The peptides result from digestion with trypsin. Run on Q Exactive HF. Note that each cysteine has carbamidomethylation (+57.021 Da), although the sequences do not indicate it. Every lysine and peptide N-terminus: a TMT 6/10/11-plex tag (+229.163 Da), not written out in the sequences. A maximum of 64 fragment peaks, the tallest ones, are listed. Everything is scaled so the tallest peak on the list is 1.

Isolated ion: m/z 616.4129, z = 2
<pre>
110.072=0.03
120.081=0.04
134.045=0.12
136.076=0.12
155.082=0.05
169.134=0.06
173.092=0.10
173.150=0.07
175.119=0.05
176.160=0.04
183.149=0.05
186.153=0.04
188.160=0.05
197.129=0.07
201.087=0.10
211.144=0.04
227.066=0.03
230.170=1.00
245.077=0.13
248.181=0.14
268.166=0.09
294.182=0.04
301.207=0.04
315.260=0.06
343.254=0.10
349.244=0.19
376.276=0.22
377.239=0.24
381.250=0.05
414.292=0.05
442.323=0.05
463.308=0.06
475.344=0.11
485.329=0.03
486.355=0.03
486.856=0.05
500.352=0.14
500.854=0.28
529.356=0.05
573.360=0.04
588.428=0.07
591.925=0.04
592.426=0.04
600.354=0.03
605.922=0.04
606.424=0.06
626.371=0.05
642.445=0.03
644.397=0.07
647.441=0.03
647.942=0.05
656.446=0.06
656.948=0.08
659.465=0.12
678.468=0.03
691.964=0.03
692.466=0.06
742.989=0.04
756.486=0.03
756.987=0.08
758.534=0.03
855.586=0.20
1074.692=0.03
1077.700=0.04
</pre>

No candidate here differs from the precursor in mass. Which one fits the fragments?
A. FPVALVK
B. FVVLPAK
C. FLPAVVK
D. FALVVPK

(A)

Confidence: 0.99
Assigned peaks:
- 230.170: tag ion
- 377.239: b1+
- 376.276: y1+
- 855.586: y6+
- 349.244: a1+
- 659.465: y4+
- 475.344: y2+
- 268.166: internal-PVA
- 644.397: b4+
- 588.428: y3+
- 381.250: internal-PVAL
- 573.360: b3+
- 120.081: immonium F
- 642.445: y4-NH3+
- 758.534: y5+